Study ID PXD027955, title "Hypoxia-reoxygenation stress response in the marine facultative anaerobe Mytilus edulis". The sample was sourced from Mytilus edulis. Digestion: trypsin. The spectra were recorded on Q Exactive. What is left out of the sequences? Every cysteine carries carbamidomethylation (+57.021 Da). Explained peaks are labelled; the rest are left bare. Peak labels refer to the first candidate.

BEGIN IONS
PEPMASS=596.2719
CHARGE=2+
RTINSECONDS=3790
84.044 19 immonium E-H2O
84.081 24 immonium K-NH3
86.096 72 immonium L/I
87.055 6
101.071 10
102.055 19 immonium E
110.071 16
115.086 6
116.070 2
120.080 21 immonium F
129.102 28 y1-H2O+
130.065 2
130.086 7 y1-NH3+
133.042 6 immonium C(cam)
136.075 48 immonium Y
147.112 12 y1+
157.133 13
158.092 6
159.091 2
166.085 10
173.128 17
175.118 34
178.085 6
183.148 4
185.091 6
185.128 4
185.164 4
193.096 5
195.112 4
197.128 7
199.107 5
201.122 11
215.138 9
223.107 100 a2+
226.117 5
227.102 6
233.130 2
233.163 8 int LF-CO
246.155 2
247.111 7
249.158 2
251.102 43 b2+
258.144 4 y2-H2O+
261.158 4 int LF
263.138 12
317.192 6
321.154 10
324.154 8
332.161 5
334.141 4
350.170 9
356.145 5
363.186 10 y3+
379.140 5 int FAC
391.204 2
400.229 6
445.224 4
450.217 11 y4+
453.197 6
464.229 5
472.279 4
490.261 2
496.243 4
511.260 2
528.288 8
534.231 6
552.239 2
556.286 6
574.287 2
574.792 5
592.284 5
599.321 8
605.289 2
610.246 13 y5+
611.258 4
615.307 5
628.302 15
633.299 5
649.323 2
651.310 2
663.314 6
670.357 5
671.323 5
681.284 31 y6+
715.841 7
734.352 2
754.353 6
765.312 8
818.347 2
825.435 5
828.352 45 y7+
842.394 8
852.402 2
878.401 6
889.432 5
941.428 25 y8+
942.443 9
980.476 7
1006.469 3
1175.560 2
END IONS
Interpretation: SYLFACSSEK
Match confidence: confident
Modifications: only the fixed ones; Formula: C52H78N12O18S; Theoretical neutral mass: 1190.5278 Da; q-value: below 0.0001; Protein match: SH3BP2 (MEDL_64307, A0A8S3V4Z8); Protein positions: 107-116; Organism: Mytilus edulis; Precursor neutral mass: 1190.529 Da; Order not shown by the fragments: S1-Y2, S8-E9